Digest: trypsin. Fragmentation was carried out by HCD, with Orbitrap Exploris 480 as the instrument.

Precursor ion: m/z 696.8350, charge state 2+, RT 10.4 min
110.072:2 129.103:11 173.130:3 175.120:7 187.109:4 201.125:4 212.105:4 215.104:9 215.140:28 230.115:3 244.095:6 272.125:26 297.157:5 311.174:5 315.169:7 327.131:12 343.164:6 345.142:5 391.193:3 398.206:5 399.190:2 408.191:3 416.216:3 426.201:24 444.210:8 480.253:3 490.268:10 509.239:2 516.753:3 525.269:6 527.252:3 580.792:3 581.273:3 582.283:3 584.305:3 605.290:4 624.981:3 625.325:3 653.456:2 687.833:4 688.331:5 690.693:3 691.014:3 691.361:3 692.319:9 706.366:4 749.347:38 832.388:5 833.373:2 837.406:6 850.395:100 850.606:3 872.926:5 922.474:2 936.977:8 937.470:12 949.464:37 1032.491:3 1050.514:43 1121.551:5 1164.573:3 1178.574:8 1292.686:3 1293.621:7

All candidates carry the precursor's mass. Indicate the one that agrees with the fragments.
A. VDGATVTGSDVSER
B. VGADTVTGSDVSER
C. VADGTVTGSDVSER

The peptide is VDGATVTGSDVSER (A).

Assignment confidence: firm, 99%
Identified fragments: 173.130 internal TV-CO, 175.120 y1+, 187.109 a2+, 201.125 internal TV, 212.105 internal GAT-H2O, 215.104 b2+, 230.115 internal GAT, 244.095 internal DGA, 272.125 b3+, 315.169 a4+, 343.164 b4+, 345.142 internal DGAT, 391.193 y3+, 416.216 a5+, 426.201 b5-H2O+, 444.210 b5+, 490.268 y4+, 516.753 y10-H2O++, 525.269 b6-H2O+, 581.273 y12-NH3++, 605.290 y5+, 687.833 p-H2O++, 688.331 p-NH3++, 692.319 y6+, 749.347 y7+, 832.388 y8-H2O+, 833.373 y8-NH3+, 850.395 y8+, 949.464 y9+, 1050.514 y10+, 1121.551 y11+, 1178.574 y12+